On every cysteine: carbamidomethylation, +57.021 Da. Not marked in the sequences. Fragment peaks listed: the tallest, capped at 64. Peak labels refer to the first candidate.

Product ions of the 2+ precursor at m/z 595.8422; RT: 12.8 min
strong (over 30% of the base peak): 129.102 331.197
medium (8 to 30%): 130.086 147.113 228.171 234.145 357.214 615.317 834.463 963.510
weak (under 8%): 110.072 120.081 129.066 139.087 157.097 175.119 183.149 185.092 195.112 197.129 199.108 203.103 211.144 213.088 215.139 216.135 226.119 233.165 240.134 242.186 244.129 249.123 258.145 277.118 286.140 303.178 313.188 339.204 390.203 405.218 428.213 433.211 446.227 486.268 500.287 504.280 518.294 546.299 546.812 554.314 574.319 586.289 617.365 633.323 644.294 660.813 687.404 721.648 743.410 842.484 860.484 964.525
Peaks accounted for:
- 147.11: y1
- 234.15: y2
- 331.20: y3
- 446.23: y4
- 574.32: y5
- 687.40: y6
- 834.46: y7
- 963.51: y8
- 228.17: b2
- 357.21: b3
- 504.28: b4
- 617.37: b5
- 860.48: b7
- 129.10: y1-H2O
- 130.09: y1-NH3
- 216.14: y2-H2O
- 313.19: y3-H2O
- 428.21: y4-H2O
- 211.14: b2-NH3
- 339.20: b3-H2O
- 486.27: b4-H2O
- 842.48: b7-H2O
- 157.10: internal PS-CO
- 185.09: internal PS
- 213.09: internal DP
- 240.13: internal KE-H2O
- 242.19: internal LK
- 244.13: internal KD
- 249.12: internal EF-CO
- 258.15: internal KE
- 277.12: internal EF
- 390.20: internal EFL
- 518.29: internal KEFL
- 120.08: Imm-F
Proposed sequence: VKEFLKDPSK
Posterior probability: 99%
Could also be: nothing close
Modified residues: none; Elemental formula: C55H91N13O16; Bond coverage: 8 of 9; Stretches of unproven order: V1-K2

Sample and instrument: Taxon: Arabidopsis thaliana. Sample details: material: seedlings, 3 days old; strain: Col-0; genotype: pACTIN2::FLAG-eL18y transgenic; extract: anti-FLAG immunoprecipitate; method: in-gel digest, nanoLC-MS/MS Q Exactive. Protease used: trypsin. The fragmentation method was HCD.